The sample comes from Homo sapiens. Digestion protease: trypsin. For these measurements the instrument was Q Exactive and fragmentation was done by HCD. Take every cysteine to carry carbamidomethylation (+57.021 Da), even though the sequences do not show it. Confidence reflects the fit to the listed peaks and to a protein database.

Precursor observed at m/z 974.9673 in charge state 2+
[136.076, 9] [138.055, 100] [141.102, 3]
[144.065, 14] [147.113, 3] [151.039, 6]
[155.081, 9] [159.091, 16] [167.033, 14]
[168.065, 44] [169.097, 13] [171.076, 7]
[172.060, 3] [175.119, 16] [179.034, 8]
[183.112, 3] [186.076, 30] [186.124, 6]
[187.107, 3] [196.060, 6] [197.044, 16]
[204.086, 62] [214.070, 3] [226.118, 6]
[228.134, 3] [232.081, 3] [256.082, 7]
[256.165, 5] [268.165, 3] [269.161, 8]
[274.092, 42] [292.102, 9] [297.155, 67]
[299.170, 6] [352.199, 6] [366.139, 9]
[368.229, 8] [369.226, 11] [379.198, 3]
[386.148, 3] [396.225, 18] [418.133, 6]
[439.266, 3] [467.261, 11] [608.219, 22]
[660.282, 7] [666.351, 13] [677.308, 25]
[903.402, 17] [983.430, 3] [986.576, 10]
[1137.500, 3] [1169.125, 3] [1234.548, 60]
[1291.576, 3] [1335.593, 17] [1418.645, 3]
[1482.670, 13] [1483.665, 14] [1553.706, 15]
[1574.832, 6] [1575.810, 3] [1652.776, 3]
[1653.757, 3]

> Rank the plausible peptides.
PAQVAFTPYAPEPGSTCR (prob. 0.99)

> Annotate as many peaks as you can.
136.076: imm. Y; 141.102: a2; 169.097: b2; 175.119: y1; 269.161: a3; 297.155: b3; 299.170: int(AQV); 368.229: a4; 379.198: b4-NH3; 396.225: b4; 439.266: a5; 467.261: b5; 660.282: y6-NH3; 677.308: y6; 903.402: y8; 1137.500: y10; 1234.548: y11; 1335.593: y12; 1482.670: y13; 1483.665: y13 13C; 1553.706: y14; 1652.776: y15

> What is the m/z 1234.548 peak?
The peak at m/z 1234.548 is the ion y11, which here means the last 11 residues (PYAPEPGSTCR), charge 1+.

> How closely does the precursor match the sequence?
Expected m/z 974.9647; deviation +2.6 ppm.